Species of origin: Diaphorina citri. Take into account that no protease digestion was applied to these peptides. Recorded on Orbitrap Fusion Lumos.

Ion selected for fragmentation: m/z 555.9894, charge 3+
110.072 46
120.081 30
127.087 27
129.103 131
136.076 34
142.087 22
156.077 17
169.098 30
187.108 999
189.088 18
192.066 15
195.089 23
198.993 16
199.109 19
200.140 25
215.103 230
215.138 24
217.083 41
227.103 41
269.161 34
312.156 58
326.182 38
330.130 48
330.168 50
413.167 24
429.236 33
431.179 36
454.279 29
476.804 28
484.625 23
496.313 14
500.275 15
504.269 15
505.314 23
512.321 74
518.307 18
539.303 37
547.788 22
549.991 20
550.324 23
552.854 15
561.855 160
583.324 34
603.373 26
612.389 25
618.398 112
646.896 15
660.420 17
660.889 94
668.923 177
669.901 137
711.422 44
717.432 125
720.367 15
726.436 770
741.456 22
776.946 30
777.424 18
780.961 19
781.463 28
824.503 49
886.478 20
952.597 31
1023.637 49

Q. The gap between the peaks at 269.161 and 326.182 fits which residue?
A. The gap equals 57.021 and corresponds to glycine (G), which has a residue mass of 57.021.

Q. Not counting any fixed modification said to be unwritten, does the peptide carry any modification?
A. No.

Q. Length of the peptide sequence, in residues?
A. It has 15 residues.

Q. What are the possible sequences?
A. DVDTLVAKLKEKGHI
Conf.: 99%
Next best: none

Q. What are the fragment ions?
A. 269.161 -> y2, 326.182 -> y3, 454.279 -> y4, 583.324 -> y5, 711.422 -> y6, 824.503 -> y7, 952.597 -> y8, 476.804 -> y8++, 1023.637 -> y9, 512.321 -> y9++, 561.855 -> y10++, 618.398 -> y11++, 668.923 -> y12++, 726.436 -> y13++, 484.625 -> y13+++, 215.103 -> b2, 330.130 -> b3, 431.179 -> b4, 552.854 -> y10-H2O++, 717.432 -> y13-H2O++, 413.167 -> b4-H2O, 187.108 -> a2, 549.991 -> parent-H2O+++, 189.088 -> DT-CO internal, 195.089 -> GH internal, 200.140 -> AK internal, 217.083 -> DT internal, 312.156 -> DTL-H2O internal, 330.168 -> DTL internal, 429.236 -> VDTL internal, 110.072 -> imm H, 550.324 -> parent-H2O+++ 13C